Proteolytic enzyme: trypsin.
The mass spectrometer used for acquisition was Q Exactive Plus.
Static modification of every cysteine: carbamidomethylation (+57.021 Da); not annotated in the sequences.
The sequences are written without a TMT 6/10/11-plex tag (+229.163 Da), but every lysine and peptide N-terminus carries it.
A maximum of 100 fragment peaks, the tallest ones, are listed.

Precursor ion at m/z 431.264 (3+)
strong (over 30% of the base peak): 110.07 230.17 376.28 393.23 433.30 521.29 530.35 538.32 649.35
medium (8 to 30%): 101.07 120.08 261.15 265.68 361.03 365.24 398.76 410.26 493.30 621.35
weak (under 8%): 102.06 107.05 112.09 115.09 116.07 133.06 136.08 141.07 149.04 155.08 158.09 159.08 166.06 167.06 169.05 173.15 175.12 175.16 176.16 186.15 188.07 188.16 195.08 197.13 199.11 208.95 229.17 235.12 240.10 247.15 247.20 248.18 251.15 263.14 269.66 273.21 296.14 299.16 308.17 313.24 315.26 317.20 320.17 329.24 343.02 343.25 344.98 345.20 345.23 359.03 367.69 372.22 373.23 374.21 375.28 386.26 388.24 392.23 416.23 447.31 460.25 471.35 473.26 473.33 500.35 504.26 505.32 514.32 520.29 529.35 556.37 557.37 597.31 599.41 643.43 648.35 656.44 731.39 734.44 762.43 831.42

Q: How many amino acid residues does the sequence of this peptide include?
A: It contains 7 residues.

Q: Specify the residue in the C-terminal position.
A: Lysine (K)

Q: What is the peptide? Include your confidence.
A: {"YQQLPGK": 0.98}

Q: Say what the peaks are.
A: {"101.07": "immonium Q", "136.08": "immonium Y", "155.08": "internal PG", "230.17": "intact tag", "265.68": "y(3)++", "365.24": "a(1)", "376.28": "y(1)", "393.23": "b(1)", "433.30": "y(2)", "493.30": "a(2)", "504.26": "b(2)-NH3", "521.29": "b(2)", "530.35": "y(3)", "621.35": "a(3)", "643.43": "y(4)", "649.35": "b(3)", "734.44": "a(4)", "762.43": "b(4)"}

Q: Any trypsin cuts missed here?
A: Missed sites: 0.

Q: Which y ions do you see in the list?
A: y1, y2, y3 and y4.